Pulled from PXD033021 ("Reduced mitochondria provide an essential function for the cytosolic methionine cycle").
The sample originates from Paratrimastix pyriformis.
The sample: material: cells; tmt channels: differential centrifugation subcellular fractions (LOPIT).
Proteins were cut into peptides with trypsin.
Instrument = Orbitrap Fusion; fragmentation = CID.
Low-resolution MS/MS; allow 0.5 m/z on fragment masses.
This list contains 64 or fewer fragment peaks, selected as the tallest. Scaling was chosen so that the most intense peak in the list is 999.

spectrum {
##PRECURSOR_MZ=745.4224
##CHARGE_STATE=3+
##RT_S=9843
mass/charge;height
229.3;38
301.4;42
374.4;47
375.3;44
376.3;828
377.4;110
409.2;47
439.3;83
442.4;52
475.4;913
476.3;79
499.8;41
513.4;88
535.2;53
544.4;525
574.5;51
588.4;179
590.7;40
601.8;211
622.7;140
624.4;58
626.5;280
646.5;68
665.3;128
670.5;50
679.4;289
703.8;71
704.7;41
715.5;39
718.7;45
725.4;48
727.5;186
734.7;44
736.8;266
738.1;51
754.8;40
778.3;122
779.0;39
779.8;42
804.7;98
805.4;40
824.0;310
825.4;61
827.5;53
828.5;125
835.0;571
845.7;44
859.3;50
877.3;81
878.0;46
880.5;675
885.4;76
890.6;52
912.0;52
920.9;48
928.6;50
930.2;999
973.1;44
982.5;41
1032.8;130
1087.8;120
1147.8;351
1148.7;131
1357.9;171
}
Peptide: (tmt)-VLAIN(deam)SGFDPIEC(cam)LVK(tmt), probability 0.95
Mods: a TMT 6/10/11-plex tag on the N-terminus, deamidation on N5, carbamidomethylation on C13 and a TMT 6/10/11-plex tag on K16
Precursor error: +0.9 ppm
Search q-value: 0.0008
Protein's organism: Paratrimastix pyriformis
Matched peaks:
ion	m/z
a_1	301.4
y_1	376.3
y_1 iso1	377.4
y_5 2+	439.3
b_2	442.4
y_2	475.4
y_2 iso1	476.3
b_3	513.4
y_7 2+	544.4
b_9 2+	574.5
y_3	588.4
y_8 2+	601.8
b_10 2+	622.7
b_4	626.5
b_11-H2O 2+	670.5
b_11 2+	679.4
b_13 2+	824.0
b_6	828.5
y_5	877.3
b_14 2+	880.5
b_7	885.4
b_15 2+	930.2
b_8	1032.8
y_7	1087.8
b_9	1147.8
b_9 iso1	1148.7
b_11	1357.9